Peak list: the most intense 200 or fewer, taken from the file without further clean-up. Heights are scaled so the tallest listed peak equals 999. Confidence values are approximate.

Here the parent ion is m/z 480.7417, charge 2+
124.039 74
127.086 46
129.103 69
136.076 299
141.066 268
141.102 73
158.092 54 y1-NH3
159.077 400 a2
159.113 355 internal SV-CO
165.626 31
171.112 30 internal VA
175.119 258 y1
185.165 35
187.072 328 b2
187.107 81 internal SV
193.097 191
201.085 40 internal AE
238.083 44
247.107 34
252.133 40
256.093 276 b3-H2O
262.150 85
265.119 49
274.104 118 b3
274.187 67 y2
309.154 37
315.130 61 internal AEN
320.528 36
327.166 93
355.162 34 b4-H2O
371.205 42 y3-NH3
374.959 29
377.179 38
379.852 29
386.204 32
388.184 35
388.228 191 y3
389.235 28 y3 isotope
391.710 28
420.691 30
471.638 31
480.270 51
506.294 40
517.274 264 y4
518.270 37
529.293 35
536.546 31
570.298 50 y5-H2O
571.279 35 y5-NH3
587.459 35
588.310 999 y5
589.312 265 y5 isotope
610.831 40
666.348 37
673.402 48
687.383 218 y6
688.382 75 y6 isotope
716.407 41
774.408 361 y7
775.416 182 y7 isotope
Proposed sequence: GESVAENVR
Certainty: confident, 99%
Modified residues: none; Precursor mass error: +1.7 ppm; Backbone bonds with an ion: 7 of 8; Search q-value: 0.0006; Precursor neutral mass: 959.469 Da; Order not fixed by the main ion series: G1-E2

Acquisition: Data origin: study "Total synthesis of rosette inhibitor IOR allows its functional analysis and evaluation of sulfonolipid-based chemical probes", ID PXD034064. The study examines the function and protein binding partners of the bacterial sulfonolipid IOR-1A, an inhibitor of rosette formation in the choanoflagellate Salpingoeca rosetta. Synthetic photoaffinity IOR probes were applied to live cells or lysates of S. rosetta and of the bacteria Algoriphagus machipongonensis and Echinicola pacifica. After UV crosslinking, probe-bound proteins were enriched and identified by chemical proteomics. Proteolysis was carried out with trypsin.